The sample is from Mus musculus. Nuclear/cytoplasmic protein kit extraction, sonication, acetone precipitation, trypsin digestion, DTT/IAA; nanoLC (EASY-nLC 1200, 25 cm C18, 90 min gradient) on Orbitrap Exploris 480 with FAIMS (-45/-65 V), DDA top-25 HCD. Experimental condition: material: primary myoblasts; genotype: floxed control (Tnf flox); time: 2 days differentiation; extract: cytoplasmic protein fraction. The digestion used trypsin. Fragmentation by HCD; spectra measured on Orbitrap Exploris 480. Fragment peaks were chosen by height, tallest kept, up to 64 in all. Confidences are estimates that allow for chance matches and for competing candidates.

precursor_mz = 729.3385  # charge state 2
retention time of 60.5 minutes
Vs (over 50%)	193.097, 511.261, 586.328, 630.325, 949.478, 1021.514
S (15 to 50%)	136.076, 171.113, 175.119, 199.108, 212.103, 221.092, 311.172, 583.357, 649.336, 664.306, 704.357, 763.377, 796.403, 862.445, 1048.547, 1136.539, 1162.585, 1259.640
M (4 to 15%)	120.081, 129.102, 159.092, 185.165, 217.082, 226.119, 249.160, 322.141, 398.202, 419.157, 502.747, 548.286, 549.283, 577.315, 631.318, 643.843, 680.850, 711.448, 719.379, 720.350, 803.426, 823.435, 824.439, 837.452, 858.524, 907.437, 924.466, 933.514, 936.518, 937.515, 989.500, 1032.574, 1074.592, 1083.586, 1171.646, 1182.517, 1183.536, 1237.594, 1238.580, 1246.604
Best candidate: GYTDPQFTELMR
Posterior probability: 0.99
Chemical formula: C64H96N16O21S
Error: -2.2 ppm
Matched intensity: 35%
Cleavages seen: 8 of 11
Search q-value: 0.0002
Cleavage: one end was not made by the enzyme
Residues the ladder does not order: G1-Y2, E9-M11
Identified fragments: 120.08 = F immonium; 136.08 = Y immonium; 175.12 = y1; 193.10 = a2; 221.09 = b2; 322.14 = b3; 419.16 = b4-H2O; 502.75 = y8-NH3^2; 511.26 = y8^2; 548.29 = y4; 631.32 = y5-H2O; 649.34 = y5; 796.40 = y6; 907.44 = y7-NH3; 924.47 = y7; 1021.51 = y8; 1136.54 = y9; 1237.59 = y10